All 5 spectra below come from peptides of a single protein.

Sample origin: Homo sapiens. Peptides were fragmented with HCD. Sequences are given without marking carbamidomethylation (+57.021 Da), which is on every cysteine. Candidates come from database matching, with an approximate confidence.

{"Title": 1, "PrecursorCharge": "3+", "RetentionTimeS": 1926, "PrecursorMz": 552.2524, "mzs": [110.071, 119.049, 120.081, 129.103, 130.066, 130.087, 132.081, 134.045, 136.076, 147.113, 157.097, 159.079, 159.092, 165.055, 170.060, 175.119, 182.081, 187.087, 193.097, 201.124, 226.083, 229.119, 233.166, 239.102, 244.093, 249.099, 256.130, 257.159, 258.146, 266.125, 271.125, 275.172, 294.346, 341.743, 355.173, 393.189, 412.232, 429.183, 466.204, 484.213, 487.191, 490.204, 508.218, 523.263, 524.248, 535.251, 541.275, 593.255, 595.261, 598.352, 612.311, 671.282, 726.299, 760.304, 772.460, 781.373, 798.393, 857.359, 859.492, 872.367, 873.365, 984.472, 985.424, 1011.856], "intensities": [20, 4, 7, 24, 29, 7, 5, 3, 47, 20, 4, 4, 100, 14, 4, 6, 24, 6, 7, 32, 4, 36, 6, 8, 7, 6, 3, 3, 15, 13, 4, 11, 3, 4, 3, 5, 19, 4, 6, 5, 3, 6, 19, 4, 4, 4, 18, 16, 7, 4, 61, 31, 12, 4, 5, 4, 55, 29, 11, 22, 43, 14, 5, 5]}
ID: PSAHDYWWAEHQK - 0.99
Identified fragments: {"y_1": 147.113, "y_2": 275.172, "y_3": 412.232, "y_4": 541.275, "y_5": 612.311, "y_6": 798.393, "y_7": 984.472, "b_3": 256.130, "b_4": 393.189, "b_5": 508.218, "b_6": 671.282, "b_7": 857.359, "b_7 2+": 429.183, "y_1-H2O": 129.103, "y_1-NH3": 130.087, "y_2-NH3": 258.146, "y_4-H2O": 523.263, "y_4-NH3": 524.248, "b_5-H2O": 490.204, "a_2": 157.097, "SA internal": 159.079, "HQ internal": 266.125, "AEHQ internal": 466.204, "AHDY internal": 487.191, "H immonium": 110.071, "Y immonium": 136.076, "W immonium": 159.092}

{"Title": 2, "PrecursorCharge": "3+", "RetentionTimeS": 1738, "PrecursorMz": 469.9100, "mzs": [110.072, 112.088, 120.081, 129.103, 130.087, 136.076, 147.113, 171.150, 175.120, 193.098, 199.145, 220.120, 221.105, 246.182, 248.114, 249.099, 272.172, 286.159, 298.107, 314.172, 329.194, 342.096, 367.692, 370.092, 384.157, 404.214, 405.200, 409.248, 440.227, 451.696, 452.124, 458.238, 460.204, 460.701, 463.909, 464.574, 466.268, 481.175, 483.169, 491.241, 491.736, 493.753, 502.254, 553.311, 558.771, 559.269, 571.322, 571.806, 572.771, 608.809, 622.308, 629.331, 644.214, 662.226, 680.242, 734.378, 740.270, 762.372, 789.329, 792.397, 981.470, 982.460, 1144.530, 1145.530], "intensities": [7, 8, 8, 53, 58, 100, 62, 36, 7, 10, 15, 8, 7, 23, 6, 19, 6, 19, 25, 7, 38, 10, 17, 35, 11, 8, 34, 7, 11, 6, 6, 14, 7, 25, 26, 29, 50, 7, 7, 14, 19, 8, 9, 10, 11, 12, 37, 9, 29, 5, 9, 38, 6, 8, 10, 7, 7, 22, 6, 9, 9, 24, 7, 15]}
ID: QHRPPYYGYVK - 0.99
Identified fragments: {"y_1": 147.113, "y_2": 246.182, "y_3": 409.248, "y_4": 466.268, "y_5": 629.331, "y_6": 792.397, "y_8 2+": 493.753, "y_9 2+": 571.806, "y_1-H2O": 129.103, "y_1-NH3": 130.087, "b_2-H2O": 248.114, "b_2-NH3": 249.099, "b_3-H2O": 404.214, "b_3-NH3": 405.200, "b_4-NH3": 502.254, "b_6-NH3": 762.372, "b_8-H2O": 981.470, "b_8-NH3": 982.460, "b_8-H2O 2+": 491.241, "b_8-NH3 2+": 491.736, "b_9-H2O": 1144.530, "b_9-NH3": 1145.530, "b_9-H2O 2+": 572.771, "b_10-H2O 2+": 622.308, "precursor-H2O 3+": 463.909, "YYG internal": 384.157, "H immonium": 110.072, "R-NH3 immonium": 112.088, "Y immonium": 136.076}

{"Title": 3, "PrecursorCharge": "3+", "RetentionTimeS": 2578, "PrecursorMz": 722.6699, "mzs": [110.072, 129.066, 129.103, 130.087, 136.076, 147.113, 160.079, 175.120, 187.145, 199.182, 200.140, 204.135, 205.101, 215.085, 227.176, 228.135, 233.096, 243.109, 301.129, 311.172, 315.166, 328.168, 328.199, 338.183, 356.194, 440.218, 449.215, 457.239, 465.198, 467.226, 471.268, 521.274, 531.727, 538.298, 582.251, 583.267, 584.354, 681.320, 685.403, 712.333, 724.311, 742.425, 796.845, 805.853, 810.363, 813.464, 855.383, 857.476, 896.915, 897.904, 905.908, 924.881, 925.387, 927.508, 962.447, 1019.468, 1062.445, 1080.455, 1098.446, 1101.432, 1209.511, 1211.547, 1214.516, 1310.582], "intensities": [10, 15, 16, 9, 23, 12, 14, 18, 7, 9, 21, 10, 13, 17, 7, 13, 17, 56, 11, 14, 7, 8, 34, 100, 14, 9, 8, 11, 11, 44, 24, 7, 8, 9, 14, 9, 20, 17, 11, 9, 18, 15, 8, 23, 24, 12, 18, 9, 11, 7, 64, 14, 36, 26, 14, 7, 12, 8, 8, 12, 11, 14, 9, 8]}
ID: GANITVYHTFHDEVDEYR - 0.99
Identified fragments: {"y_1": 175.120, "y_2": 338.183, "y_3": 467.226, "y_4": 582.251, "y_5": 681.320, "y_6": 810.363, "y_7": 925.387, "y_8": 1062.445, "y_8 2+": 531.727, "y_9": 1209.511, "y_10": 1310.582, "y_11 2+": 724.311, "y_12 2+": 805.853, "y_13 2+": 855.383, "y_14 2+": 905.908, "y_15 2+": 962.447, "y_16 2+": 1019.468, "b_2": 129.066, "b_3": 243.109, "b_4": 356.194, "b_5": 457.239, "y_3-H2O": 449.215, "y_12-H2O 2+": 796.845, "b_5-NH3": 440.218, "b_6-H2O": 538.298, "a_4": 328.199, "NI-CO internal": 200.140, "NI internal": 228.135, "YH internal": 301.129, "H immonium": 110.072, "Y immonium": 136.076}

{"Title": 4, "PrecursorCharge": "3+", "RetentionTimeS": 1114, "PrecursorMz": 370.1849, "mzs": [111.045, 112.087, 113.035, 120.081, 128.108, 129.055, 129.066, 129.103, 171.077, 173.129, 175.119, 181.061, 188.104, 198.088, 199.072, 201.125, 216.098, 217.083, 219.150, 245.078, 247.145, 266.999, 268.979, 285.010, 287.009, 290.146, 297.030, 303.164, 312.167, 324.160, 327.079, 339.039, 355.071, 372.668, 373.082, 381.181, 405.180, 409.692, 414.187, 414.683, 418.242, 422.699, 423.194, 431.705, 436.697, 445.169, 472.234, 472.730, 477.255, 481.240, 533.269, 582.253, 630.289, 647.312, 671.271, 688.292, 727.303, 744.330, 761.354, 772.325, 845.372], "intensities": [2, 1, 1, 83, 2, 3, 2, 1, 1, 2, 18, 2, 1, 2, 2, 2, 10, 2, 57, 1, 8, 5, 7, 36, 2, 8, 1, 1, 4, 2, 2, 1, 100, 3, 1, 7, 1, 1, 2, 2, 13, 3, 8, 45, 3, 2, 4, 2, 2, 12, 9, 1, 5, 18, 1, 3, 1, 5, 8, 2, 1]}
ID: FVTNNDKDR - 0.99
Identified fragments: {"y_1": 175.119, "y_2": 290.146, "y_3": 418.242, "y_4": 533.269, "y_5": 647.312, "y_5 2+": 324.160, "y_6": 761.354, "y_6 2+": 381.181, "y_7 2+": 431.705, "y_8 2+": 481.240, "b_2": 247.145, "y_5-NH3": 630.289, "y_6-NH3": 744.330, "y_6-NH3 2+": 372.668, "y_7-NH3": 845.372, "y_7-H2O 2+": 422.699, "y_7-NH3 2+": 423.194, "y_8-H2O 2+": 472.234, "y_8-NH3 2+": 472.730, "a_2": 219.150, "VT-CO internal": 173.129, "TN-CO internal": 188.104, "TN-H2O internal": 198.088, "VT internal": 201.125, "TN internal": 216.098, "TNND internal": 445.169, "R-NH3 immonium": 112.087, "F immonium": 120.081}

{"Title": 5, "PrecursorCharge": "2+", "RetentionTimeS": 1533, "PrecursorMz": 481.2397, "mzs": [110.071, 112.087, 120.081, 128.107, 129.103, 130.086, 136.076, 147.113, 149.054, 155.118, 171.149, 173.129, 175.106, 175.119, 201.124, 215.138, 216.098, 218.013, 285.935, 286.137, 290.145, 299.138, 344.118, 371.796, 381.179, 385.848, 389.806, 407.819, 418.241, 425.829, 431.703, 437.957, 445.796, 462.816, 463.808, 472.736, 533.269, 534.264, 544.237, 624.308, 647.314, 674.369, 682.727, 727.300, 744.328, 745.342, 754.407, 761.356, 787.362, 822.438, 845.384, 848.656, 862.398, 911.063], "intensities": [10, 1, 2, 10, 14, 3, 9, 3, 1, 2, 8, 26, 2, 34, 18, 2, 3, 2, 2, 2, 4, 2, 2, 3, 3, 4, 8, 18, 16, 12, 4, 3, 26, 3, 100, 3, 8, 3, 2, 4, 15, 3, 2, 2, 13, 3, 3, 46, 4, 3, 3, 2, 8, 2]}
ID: VTNNDKDR - 0.99
Identified fragments: {"y_1": 175.119, "y_2": 290.145, "y_3": 418.241, "y_4": 533.269, "y_5": 647.314, "y_6": 761.356, "y_6 2+": 381.179, "y_7": 862.398, "y_7 2+": 431.703, "b_2": 201.124, "b_5": 544.237, "b_7": 787.362, "y_6-NH3": 744.328, "y_7-NH3": 845.384, "a_2": 173.129, "TN internal": 216.098, "NND internal": 344.118, "R-NH3 immonium": 112.087}

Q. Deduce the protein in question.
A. DNA-dependent metalloprotease SPRTN (SPRTN, Q9H040).

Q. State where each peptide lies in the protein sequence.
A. FVTNNDKDR (119-127), VTNNDKDR (120-127), GANITVYHTFHDEVDEYR (146-163), QHRPPYYGYVK (174-184), PSAHDYWWAEHQK (191-203).

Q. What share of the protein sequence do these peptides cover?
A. 10% of the sequence (51 out of 489 residues).